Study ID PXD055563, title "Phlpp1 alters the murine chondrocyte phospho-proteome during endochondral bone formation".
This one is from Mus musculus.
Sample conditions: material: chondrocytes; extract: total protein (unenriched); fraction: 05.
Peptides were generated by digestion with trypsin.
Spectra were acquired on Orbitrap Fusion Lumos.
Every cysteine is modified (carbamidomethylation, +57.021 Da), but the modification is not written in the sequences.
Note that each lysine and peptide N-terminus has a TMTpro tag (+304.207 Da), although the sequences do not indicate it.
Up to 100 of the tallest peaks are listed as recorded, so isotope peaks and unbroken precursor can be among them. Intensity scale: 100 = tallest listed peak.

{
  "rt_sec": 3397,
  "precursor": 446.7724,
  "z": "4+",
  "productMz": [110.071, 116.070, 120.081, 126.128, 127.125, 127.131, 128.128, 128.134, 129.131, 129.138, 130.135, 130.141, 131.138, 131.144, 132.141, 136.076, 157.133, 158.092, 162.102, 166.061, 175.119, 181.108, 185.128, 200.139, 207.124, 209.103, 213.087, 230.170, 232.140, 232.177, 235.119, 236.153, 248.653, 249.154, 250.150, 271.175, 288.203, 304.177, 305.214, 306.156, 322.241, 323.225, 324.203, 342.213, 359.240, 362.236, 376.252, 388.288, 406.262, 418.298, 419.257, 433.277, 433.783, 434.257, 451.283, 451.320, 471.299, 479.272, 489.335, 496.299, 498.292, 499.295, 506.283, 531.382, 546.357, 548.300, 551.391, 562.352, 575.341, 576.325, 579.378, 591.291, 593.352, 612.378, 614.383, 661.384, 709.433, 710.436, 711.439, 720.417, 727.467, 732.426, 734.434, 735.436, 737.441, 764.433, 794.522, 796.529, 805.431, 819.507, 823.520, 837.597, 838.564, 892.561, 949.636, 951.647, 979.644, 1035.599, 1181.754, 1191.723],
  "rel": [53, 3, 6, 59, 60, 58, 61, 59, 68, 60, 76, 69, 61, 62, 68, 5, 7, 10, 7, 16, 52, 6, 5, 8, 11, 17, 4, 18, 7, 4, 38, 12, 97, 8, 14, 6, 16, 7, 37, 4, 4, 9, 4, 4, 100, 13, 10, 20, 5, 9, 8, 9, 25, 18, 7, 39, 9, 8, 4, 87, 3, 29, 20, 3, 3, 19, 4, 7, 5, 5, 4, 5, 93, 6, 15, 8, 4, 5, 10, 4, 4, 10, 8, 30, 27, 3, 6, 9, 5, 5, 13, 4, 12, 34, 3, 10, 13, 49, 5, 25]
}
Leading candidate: EKIPDPHALR
Estimated probability: 99%
Modifications: only the fixed ones
Molecular formula: C68[13C]14H136N18[15N]4O21
Theoretical neutral mass: 1783.0601 Da
Precursor error: +0.2 ppm
Cleavages seen: 8 of 9
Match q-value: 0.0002
Taxon: Mus musculus
Neutral mass: 1783.060 Da
Peak assignments: 110.071 (imm. H) | 126.128 (reporter ion) | 127.125 (reporter ion) | 127.131 (reporter ion) | 128.128 (reporter ion) | 128.134 (reporter ion) | 129.131 (reporter ion) | 129.138 (reporter ion) | 130.135 (reporter ion) | 130.141 (reporter ion) | 131.138 (reporter ion) | 131.144 (reporter ion) | 132.141 (reporter ion) | 157.133 (int. AL-CO) | 158.092 (y1-NH3) | 175.119 (y1) | 181.108 (int. HA-CO) | 185.128 (int. AL) | 207.124 (int. PH-CO) | 209.103 (int. HA) | 213.087 (int. PD) | 235.119 (int. PH) | 248.653 (y4^2+) | 249.154 (y4^2+ M+1) | 271.175 (y2-NH3) | 288.203 (y2) | 305.214 (intact tag) | 306.156 (int. PHA) | 342.213 (y3-NH3) | 359.240 (y3) | 406.262 (a1) | 433.783 (b2^2+) | 434.257 (b1) | 479.272 (y4-NH3) | 496.299 (y4) | 576.325 (y5-NH3) | 593.352 (y5) | 805.431 (y7) | 838.564 (a2) | 951.647 (a3) | 979.644 (b3) | 1191.723 (b5)